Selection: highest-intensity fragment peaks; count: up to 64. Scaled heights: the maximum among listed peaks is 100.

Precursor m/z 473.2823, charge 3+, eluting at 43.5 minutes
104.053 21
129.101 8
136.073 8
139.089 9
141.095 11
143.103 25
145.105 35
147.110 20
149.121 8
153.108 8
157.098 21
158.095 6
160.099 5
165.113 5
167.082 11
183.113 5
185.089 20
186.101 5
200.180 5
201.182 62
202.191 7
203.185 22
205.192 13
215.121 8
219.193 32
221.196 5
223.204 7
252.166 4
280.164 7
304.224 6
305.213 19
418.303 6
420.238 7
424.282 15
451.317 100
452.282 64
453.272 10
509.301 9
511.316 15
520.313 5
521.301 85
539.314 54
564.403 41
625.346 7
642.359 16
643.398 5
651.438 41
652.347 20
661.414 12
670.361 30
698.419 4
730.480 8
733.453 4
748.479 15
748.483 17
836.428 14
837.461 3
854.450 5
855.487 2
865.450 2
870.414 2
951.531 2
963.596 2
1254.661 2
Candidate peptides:
- (+304.21)-FSMPSLK(+304.21) (confident)
Modified residues: an iTRAQ 8-plex tag on the N-terminus and an iTRAQ 8-plex tag on K7
Formula: C51[13C]14H108N14[15N]2O16S
Calculated mass: 1416.8260 Da
Precursor mass error: -0.7 ppm
Intensity explained: 54%
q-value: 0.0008
From protein: Neuroblast differentiation-associated protein AHNAK (AHNAK, Q09666)
Species: Homo sapiens
Stretches of unproven order: none
Fragment matches: 104.053 is M immonium; 305.213 is cleaved tag; 424.282 is a1; 451.317 is y1; 452.282 is b1; 511.316 is a2; 521.301 is b2-H2O; 539.314 is b2; 564.403 is y2; 642.359 is a3; 651.438 is y3; 652.347 is b3-H2O; 670.361 is b3; 730.480 is y4-H2O; 748.483 is y4; 836.428 is b5-H2O; 854.450 is b5

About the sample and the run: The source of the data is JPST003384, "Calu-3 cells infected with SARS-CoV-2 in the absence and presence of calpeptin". The sample comes from Homo sapiens. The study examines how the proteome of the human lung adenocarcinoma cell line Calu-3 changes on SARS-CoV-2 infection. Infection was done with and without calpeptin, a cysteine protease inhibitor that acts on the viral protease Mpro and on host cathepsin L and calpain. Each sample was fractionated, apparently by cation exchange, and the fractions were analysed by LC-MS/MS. Sample conditions: strain: Calu-3; material: cells. Peptides were produced with trypsin as the protease. Instrument of acquisition: TripleTOF 5600.